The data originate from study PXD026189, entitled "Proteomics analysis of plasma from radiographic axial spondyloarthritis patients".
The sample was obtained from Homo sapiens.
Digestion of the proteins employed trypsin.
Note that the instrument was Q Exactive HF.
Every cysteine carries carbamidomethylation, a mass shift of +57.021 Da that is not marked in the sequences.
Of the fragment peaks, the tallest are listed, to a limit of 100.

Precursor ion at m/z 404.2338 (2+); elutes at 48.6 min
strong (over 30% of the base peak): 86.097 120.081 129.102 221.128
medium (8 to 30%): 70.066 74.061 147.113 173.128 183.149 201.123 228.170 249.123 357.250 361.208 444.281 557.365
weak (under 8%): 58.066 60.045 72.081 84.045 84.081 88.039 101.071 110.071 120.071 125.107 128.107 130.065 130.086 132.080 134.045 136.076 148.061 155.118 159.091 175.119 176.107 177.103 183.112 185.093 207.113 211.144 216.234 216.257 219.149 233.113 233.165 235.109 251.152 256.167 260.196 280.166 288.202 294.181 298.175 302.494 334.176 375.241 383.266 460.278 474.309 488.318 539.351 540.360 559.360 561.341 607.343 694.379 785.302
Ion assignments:
| m/z | ion |
|---|---|
| 134.045 | y1 |
| 233.113 | y2 |
| 361.208 | y3 |
| 460.278 | y4 |
| 607.343 | y5 |
| 694.379 | y6 |
| 201.123 | b2 |
| 183.112 | b2-H2O |
| 173.128 | a2 |
| 334.176 | SFV internal |
| 375.241 | FVK internal |
| 474.309 | FVKV internal |
| 60.045 | imm S |
| 72.081 | imm V |
| 84.081 | imm K-NH3 |
| 86.097 | imm L/I |
| 88.039 | imm D |
| 120.081 | imm F |
Putative peptide: LSFVKVD (90%)
Elemental formula: C38H62N8O11
Calculated monoisotopic mass: 806.4538 Da
Explained intensity: 38%
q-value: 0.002
Protein match: Alpha-2-macroglobulin (A2M, P01023)
Protein's organism: Homo sapiens